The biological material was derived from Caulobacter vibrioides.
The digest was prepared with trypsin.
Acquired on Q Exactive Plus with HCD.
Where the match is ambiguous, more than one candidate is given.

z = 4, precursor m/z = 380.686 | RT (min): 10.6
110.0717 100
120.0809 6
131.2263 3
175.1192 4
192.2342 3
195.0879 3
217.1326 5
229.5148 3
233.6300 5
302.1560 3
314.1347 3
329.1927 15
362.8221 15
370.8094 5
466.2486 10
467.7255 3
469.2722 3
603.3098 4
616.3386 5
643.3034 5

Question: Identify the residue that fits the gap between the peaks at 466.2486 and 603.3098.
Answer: The gap is 137.0612, which matches histidine (H), residue mass 137.0589.

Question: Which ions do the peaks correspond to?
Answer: 110.0717 imm. H; 120.0809 imm. F; 175.1192 y1; 195.0879 int. HG; 233.6300 y4++; 302.1560 y5++; 329.1927 y3; 466.2486 y4; 467.7255 y8++; 603.3098 y5; 643.3034 y11++

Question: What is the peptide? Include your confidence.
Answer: HPFGFHGHHHGPR, probability 99%

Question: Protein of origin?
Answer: PadR-family transcriptional regulator (CCNA_03805, A0A0H3CG28), residues 23 to 35.

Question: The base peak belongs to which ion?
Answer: The peak at m/z 110.0717 is assigned to imm. H, which represents the immonium ion of histidine.

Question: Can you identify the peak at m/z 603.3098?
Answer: m/z 603.3098 is identified as y5, representing the last 5 residues (HHGPR), charge 1+.